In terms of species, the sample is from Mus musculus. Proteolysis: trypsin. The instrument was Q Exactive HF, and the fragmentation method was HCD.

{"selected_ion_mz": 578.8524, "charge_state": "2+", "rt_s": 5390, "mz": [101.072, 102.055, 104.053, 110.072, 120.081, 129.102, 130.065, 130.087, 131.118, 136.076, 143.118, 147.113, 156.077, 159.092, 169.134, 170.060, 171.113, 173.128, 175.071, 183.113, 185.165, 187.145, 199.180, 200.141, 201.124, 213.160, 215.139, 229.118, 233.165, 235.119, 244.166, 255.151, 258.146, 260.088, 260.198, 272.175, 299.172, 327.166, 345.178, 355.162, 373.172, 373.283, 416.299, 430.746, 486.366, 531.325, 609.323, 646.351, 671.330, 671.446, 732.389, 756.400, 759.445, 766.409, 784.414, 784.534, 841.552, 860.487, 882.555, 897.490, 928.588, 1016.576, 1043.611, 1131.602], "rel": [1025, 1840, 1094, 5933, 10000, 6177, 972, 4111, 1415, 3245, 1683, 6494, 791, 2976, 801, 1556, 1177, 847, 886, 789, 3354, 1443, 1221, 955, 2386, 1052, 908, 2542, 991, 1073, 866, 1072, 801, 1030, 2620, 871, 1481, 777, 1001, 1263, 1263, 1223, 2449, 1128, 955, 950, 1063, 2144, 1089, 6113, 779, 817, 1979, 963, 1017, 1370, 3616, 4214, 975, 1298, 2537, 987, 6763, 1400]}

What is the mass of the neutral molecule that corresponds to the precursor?
1155.690 Da, the result of (m/z minus 1.00728) times 2.

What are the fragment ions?
imm. Q (101.07), y1-H2O (129.10), y1-NH3 (130.09), y1 (147.11), a2 (201.12), b2 (229.12), int. SGL (258.15), int. N[Deamidated]SG (260.09), y2 (260.20), int. LGQ (299.17), a4 (345.18), b4-H2O (355.16), b4 (373.17), y3 (373.28), y4 (486.37), b7 (671.33), y6 (671.45), b8-H2O (766.41), b8 (784.41), y7 (784.53), y8 (841.55), y9 (928.59), y10 (1043.61)

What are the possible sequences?
LN[Deamidated]SGLGQLILK
Probability correct: 0.99
Competing matches: -